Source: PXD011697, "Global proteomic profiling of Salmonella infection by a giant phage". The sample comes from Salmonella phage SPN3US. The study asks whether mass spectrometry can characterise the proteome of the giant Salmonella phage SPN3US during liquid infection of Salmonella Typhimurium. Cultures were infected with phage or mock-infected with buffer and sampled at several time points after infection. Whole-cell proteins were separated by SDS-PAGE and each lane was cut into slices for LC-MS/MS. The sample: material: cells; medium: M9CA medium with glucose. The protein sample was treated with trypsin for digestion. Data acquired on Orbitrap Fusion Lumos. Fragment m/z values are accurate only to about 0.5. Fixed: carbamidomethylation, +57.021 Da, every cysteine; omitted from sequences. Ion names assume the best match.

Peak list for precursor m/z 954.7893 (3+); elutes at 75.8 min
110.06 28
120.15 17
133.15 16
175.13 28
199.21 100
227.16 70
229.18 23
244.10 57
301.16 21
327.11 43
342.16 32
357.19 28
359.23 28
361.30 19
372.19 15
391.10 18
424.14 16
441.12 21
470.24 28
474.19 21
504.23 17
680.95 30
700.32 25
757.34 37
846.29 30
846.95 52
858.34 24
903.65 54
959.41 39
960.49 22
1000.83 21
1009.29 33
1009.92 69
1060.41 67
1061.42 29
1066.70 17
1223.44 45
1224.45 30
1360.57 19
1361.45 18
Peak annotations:
imm(H) 110.06
imm(F) 120.15
y1 175.13
a2 199.21
b2 227.16
b3 342.16
y2 361.30
b4 470.24
y3 474.19
y11++ 680.95
y5 700.32
y6 757.34
y14++ 846.29
y7 858.34
y15++ 903.65
y8 959.41
y8 isotope 960.49
y17++ 1009.92
y9 1060.41
y9 isotope 1061.42
y18++ 1066.70
y10 1223.44
y10 isotope 1224.45
y11 1360.57
y11 isotope 1361.45
Sequence: LLDQFNNPDNPYAHYTTTGPEIWR
Confidence: confident, 99%
Theoretical neutral mass: 2861.3409 Da; Error: +1.8 ppm; Bonds covered: 17 of 23